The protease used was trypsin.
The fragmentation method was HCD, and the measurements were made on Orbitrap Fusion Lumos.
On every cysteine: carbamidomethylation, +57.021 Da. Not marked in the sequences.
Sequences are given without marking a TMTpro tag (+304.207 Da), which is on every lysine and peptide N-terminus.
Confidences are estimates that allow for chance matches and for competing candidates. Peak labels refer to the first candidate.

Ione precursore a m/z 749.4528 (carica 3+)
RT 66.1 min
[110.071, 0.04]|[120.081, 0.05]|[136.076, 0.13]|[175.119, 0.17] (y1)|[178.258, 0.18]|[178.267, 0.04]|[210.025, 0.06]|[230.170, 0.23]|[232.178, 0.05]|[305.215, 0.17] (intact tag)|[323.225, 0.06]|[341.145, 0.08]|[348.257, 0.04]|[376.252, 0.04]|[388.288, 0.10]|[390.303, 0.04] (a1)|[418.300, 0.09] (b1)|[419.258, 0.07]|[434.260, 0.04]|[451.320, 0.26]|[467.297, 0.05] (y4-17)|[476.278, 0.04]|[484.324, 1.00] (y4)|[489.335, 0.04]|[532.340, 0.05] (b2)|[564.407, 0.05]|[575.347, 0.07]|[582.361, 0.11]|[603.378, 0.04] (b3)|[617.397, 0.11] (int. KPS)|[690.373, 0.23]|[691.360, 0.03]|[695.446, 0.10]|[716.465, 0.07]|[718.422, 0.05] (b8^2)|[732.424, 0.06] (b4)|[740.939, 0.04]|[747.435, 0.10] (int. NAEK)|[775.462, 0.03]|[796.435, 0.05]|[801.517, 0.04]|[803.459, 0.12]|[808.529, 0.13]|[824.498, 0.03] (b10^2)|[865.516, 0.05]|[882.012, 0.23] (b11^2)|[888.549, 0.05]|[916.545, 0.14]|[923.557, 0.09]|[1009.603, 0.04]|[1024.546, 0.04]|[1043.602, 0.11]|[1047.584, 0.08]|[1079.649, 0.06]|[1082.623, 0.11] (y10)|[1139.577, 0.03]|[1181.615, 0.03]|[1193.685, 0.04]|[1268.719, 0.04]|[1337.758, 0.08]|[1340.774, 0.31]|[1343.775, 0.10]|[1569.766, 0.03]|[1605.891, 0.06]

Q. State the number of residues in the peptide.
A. It has 15 residues.

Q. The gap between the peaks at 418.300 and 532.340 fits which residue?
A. Peak-to-peak difference 114.040; matches asparagine (N), residue mass 114.043.

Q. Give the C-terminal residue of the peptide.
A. Residue: arginine (R).

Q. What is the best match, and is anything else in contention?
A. LNAEKPSSIVDPLVR
Posterior probability: 99%

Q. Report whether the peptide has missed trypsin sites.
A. No missed sites.

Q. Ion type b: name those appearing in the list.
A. b1, b2, b3, b4, b8, b10 and b11.

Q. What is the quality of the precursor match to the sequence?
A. The calculated m/z equals 749.4503; accordingly, the error equals +3.3 ppm.

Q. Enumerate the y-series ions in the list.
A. y1, y4 and y10.